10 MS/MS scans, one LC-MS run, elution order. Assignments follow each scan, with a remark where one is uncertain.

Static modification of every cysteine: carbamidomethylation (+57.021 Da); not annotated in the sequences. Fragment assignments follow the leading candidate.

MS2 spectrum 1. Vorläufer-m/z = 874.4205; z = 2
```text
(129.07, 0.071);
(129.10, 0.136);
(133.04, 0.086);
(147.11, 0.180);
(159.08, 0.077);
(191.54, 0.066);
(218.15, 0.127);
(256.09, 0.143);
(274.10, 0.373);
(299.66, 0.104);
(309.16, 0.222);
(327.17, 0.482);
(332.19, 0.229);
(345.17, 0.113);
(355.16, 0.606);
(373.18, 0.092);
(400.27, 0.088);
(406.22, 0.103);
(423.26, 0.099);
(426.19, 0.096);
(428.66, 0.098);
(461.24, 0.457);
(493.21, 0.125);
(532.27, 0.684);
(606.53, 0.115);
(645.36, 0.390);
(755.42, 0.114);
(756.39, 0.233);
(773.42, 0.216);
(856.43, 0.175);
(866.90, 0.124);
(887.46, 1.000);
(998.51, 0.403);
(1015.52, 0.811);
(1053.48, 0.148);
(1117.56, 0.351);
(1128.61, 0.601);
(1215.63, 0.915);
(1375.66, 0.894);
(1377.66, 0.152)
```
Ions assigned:
147.11,y1 +K
218.15,y2 +A
332.19,y3 +N
461.24,y4 +E
532.27,y5 +A
645.36,y6 +L
773.42,y7 +Q
887.46,y8 +N
1015.52,y9 +Q
1128.61,y10 +L
1215.63,y11 +S
1375.66,y12 +C
274.10,b3 +EGS
129.10,y1-H2O
756.39,y7-NH3
256.09,b3-H2O
355.16,b4-H2O
159.08,a2
133.04,imm. C(cam)
ID: EGSVCSLQNQLAENAK (99%)
Modified residues: only the fixed ones | Error: +3.3 ppm | Source protein: Retroelement silencing factor 1 (RESF1, Q9HCM1)

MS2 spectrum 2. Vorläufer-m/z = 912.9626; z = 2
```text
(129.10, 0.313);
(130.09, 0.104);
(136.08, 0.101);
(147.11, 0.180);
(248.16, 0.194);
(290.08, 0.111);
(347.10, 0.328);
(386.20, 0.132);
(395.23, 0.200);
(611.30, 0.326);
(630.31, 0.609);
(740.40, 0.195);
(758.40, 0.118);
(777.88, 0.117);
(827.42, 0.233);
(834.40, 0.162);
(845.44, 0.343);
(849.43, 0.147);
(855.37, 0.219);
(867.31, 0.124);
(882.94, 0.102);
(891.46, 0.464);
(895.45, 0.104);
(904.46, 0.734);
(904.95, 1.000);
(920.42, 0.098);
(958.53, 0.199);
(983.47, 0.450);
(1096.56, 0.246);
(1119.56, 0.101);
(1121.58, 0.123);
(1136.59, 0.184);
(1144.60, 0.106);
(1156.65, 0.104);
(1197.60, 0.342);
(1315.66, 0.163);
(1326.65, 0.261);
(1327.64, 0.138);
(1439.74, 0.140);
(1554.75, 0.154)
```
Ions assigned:
147.11,y1 +K
248.16,y2 +T
395.23,y3 +F
611.30,y5 +SE
855.37,y7 +ED
983.47,y8 +K
1096.56,y9 +L
1197.60,y10 +T
1326.65,y11 +E
1439.74,y12 +L
1554.75,y13 +D
777.88,y13 2+
827.42,y14 2+ +V
386.20,b3 +(+43.01)-KVD
129.10,y1-H2O
130.09,y1-NH3
904.46,precursor-NH3 2+
904.95,precursor-NH3 2+ 13C
ID: (+43.01)-KVDLETLKEDSEFTK (99%)
Modified residues: carbamylation on the N-terminus | Error: -2.5 ppm | Source protein: Remodeling and spacing factor 1 (RSF1, Q96T23)

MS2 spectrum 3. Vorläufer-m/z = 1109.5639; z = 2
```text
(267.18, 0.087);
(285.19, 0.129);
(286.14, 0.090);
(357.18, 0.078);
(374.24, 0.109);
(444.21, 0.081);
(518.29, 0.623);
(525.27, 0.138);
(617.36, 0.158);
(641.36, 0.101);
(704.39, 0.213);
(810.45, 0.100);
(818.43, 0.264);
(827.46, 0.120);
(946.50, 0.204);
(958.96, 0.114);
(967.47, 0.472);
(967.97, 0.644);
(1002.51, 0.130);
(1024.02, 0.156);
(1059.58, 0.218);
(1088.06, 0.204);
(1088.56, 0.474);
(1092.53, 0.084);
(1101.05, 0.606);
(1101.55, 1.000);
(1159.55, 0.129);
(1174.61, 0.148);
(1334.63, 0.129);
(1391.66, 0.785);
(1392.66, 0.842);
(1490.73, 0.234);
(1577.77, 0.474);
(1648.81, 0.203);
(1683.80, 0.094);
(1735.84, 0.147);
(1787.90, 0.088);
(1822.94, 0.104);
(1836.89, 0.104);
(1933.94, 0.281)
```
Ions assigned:
374.24,y3 +NIK
518.29,y5 +GS
617.36,y6 +V
704.39,y7 +S
818.43,y8 +N
946.50,y9 +Q
1059.58,y10 +I
1174.61,y11 +D
1334.63,y12 +C
1391.66,y13 +G
1490.73,y14 +V
1577.77,y15 +S
1648.81,y16 +A
1735.84,y17 +S
1836.89,y18 +T
1933.94,y19 +P
967.47,y19 2+
1024.02,y20 2+ +L
285.19,b2 +(+43.01)-KL
641.36,b6
827.46,b8 +SV
1159.55,b11 +GCD
958.96,y19-NH3 2+
267.18,b2-H2O
810.45,b8-NH3
1683.80,b16-NH3
1101.05,precursor-NH3 2+
286.14,internal PTS
357.18,internal DIQ
444.21,internal PTSAS
967.97,y19 2+ 13C
1101.55,precursor-NH3 2+ 13C
1392.66,y13 13C
ID: (+43.01)-KLPTSASVGCDIQNSVGSNIK (99%)
Modified residues: carbamylation on the N-terminus | Error: +3.3 ppm | Source protein: Zinc finger protein 644 (ZNF644, Q9H582)

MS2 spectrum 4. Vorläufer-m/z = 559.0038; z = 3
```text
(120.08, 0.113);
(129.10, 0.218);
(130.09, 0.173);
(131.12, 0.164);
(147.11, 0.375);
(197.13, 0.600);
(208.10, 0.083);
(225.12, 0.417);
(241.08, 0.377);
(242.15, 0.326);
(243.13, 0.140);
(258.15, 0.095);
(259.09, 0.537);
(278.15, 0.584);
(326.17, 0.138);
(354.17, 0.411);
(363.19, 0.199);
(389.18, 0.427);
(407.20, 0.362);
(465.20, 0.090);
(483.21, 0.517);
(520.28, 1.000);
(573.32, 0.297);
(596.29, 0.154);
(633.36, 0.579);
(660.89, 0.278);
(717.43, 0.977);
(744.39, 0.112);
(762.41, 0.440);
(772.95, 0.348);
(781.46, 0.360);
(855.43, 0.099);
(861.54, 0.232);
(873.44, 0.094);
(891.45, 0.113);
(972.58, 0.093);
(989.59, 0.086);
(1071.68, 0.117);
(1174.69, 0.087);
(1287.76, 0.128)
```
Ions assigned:
147.11,y1 +K
363.19,y3 +SE
573.32,y5 +PL
660.89,y11 2+
717.43,y12 2+ +L
781.46,y13 2+ +Q
242.15,b2 +IQ
129.10,y1-H2O
130.09,y1-NH3
258.15,y2-H2O
772.95,y13-NH3 2+
225.12,b2-NH3
120.08,imm. F
ID: IQLFLARLFPLSEK (99%)
Modified residues: none | Error: +1.6 ppm | Source protein: THO complex subunit 1 (THOC1, Q96FV9)

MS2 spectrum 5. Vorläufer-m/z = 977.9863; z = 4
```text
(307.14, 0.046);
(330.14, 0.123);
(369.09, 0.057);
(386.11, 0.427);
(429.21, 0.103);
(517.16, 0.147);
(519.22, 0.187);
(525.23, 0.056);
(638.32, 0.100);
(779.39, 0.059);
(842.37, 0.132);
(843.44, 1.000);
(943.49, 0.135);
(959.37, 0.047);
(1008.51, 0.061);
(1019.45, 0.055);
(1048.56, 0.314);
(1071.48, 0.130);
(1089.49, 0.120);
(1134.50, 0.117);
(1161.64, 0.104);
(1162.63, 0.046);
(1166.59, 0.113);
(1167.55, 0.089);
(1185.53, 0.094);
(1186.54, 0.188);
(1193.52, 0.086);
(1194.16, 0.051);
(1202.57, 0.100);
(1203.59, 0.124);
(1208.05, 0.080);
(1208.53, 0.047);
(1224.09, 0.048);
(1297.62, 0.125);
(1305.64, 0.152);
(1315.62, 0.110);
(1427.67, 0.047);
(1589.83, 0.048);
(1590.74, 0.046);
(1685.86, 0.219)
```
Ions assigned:
1048.56,y9
1161.64,y10 +I
1685.86,y15
843.44,y15 2+
943.49,y17 2+ +SL
1166.59,y21 2+
1224.09,y22 2+ +D
1297.62,y23 2+ +F
330.14,b3 +NSQ
429.21,b4 +V
1089.49,b11
1202.57,b12 +L
1315.62,b13 +L
959.37,b10-NH3
1071.48,b11-H2O
1185.53,b12-NH3
638.32,internal PPSQDI
ID: NSQVGSDNSSILLFDSTQ(+0.98)ESLPPSQDIPAIFREGMK (65%); else NSQVGSDNSSILLFDSTQESLPPSQDIPAIFREGMK via the M+1 peak (25%)
Source protein: Zinc finger protein 280C (ZNF280C, Q8ND82)

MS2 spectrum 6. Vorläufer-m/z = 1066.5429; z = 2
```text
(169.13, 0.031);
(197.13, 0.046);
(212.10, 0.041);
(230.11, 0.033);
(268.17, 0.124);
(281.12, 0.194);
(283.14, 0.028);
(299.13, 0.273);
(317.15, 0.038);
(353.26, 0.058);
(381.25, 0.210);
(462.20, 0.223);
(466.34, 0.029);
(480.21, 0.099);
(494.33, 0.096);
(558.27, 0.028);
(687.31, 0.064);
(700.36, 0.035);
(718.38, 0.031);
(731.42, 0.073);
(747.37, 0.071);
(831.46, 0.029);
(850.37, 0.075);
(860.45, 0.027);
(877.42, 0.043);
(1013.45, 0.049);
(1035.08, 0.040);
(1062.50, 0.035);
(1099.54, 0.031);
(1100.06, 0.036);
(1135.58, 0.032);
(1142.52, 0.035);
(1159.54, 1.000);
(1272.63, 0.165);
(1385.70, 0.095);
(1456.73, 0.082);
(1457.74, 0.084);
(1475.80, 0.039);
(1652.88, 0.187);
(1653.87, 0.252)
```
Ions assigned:
877.42,y6
1062.50,y8 +GQ
1159.54,y9 +P
1272.63,y10 +I
1385.70,y11 +L
1652.88,y14 +PVA
230.11,b2 +(+43.01)-VS
317.15,b3 +S
480.21,b4 +Y
747.37,b7 +PVA
860.45,b8 +L
1142.52,y9-NH3
212.10,b2-H2O
299.13,b3-H2O
462.20,b4-H2O
169.13,internal PV-CO
197.13,internal PV
268.17,internal PVA
283.14,internal PGQ
381.25,internal PVAL
494.33,internal PVALI
558.27,internal PGQFQ
687.31,internal PGQFQE
1653.87,y14 13C
ID: (+43.01)-VSSYPVALIPGQFQEYYK (99%)
Modified residues: carbamylation on the N-terminus | Error: +4.1 ppm | Source protein: PHD finger protein 10 (PHF10, Q8WUB8)

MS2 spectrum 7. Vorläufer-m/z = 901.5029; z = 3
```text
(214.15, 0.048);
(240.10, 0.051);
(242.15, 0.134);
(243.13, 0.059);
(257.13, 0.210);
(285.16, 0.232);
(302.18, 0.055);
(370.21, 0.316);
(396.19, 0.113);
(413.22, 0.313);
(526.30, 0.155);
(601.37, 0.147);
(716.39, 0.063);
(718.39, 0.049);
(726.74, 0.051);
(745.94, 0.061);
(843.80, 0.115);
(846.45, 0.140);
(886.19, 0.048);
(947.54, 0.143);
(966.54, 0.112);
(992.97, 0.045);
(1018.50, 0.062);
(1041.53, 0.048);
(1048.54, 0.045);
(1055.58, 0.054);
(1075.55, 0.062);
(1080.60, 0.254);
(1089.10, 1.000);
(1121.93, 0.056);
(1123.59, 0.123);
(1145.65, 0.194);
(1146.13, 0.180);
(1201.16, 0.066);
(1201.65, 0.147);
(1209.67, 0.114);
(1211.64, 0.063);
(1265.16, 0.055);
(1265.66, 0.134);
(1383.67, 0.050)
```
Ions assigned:
601.37,y5
716.39,y6 +D
966.54,y8 +HL
947.54,y16 2+
1089.10,y19 2+ +PAD
1145.65,y20 2+ +L
1209.67,y21 2+ +Q
285.16,b2 +(+43.01)-LQ
413.22,b3 +Q
526.30,b4 +L
1080.60,y19-NH3 2+
1201.16,y21-NH3 2+
396.19,b3-NH3
1265.66,b11-NH3
214.15,internal QL-CO
242.15,internal QL
257.13,internal QQ
370.21,internal QQL
1201.65,y21-NH3 2+ 13C
ID: (+43.01)-LQQLPADFGRLVNLQHLDLLNNK (90%)
Modified residues: carbamylation on the N-terminus | Error: +7.6 ppm | Source protein: Leucine-rich repeat-containing protein 59 (LRRC59, Q96AG4)

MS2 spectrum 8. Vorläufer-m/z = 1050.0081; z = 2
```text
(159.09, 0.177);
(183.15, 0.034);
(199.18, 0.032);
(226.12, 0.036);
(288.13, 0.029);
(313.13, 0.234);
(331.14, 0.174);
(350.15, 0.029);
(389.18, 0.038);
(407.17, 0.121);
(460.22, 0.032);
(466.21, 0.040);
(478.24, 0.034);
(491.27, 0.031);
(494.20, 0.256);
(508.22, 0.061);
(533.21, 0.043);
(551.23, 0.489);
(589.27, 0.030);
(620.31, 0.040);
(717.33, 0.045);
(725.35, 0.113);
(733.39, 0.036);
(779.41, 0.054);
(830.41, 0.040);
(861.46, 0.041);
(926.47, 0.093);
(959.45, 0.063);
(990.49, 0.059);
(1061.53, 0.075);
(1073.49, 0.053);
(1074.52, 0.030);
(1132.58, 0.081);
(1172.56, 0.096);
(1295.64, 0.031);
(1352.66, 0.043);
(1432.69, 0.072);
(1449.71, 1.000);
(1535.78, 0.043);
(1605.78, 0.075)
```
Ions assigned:
491.27,y4
620.31,y5 +E
733.39,y6 +L
861.46,y7 +Q
990.49,y8 +E
1061.53,y9 +A
1352.66,y12 +GYA
1449.71,y13 +P
725.35,y13 2+
331.14,b2 +(+43.01)-TW
494.20,b3 +Y
551.23,b4 +G
1432.69,y13-NH3
313.13,b2-H2O
533.21,b4-H2O
466.21,a3
350.15,internal WY
389.18,internal PGYA
407.17,internal WYG
460.22,internal PGYAA
589.27,internal PGYAAE
159.09,imm. W
ID: (+43.01)-TWYGVPGYAAEQLENVMK (90%)
Modified residues: carbamylation on the N-terminus | Error: +8.9 ppm | Source protein: Lysine-specific demethylase 5B (KDM5B, Q9UGL1)

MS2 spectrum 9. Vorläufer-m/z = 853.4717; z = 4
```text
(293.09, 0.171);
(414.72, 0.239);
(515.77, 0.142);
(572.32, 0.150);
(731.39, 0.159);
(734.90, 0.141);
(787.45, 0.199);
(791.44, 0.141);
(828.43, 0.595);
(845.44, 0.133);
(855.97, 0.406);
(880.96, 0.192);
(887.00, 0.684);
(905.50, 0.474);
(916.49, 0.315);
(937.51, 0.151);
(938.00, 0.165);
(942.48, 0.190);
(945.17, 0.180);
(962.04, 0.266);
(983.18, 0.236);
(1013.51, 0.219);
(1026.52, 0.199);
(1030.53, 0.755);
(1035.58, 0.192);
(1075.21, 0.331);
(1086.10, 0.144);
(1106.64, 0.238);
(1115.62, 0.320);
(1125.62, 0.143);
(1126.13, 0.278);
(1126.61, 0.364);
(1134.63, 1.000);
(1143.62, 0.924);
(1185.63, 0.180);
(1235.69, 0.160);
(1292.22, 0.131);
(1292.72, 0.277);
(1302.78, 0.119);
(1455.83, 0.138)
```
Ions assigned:
731.39,y7
828.43,y8 +P
414.72,y8 2+
942.48,y9 +N
1013.51,y10 +A
1126.61,y11 +L
734.90,y14 2+ +SRV
791.44,y15 2+ +L
855.97,y16 2+ +E
905.50,y17 2+ +V
962.04,y18 2+ +L
1035.58,y19 2+ +F
1086.10,y20 2+ +T
1134.63,y21 2+ +P
787.45,b7
916.49,b8 +E
1030.53,b9 +N
515.77,b9 2+
1143.62,b10 +L
572.32,b10 2+
1292.22,b23 2+
1126.13,y21-NH3 2+
1125.62,b10-H2O
1115.62,a10
1292.72,b23 2+ 13C
ID: FLERAAVENLPTFLVELSRVLANPGNSQVAR (99%)
Modified residues: none | Error: +3.1 ppm | Source protein: Importin subunit beta-1 (KPNB1, Q14974)

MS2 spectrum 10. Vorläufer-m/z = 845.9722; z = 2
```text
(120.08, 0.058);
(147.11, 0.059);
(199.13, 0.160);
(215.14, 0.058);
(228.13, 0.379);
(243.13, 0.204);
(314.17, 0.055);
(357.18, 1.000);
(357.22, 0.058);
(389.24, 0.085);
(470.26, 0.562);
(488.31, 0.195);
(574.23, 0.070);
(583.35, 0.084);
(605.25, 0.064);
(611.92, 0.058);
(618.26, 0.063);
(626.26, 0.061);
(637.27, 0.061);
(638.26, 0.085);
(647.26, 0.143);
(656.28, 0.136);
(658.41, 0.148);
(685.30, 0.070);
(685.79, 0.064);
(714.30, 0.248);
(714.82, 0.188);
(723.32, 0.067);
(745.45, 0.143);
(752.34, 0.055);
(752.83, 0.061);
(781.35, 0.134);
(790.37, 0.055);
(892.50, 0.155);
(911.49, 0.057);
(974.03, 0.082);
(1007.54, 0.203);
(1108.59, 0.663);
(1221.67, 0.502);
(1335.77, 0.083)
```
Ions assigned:
147.11,y1 +K
389.24,y3 +LE
488.31,y4 +V
658.41,y6 +GI
745.45,y7 +S
1007.54,y9 +DF
1108.59,y10 +T
1221.67,y11 +I
228.13,b2 +(+43.01)-AL
357.18,b3 +E
470.26,b4 +I
583.35,b5 +I
215.14,internal IT
243.13,internal LE
120.08,imm. F
ID: (+43.01)-ALEIITDFSGIVLEK (99%)
Modified residues: carbamylation on the N-terminus | Error: +6.5 ppm | Source protein: General transcription factor 3C polypeptide 3 (GTF3C3, Q9Y5Q9)

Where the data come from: This sample is of Homo sapiens origin. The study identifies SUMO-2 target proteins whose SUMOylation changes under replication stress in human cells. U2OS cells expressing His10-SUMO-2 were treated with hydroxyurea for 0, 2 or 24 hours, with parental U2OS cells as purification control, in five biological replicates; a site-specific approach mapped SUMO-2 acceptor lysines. The enzyme used for digestion was trypsin. The fragments were produced by HCD.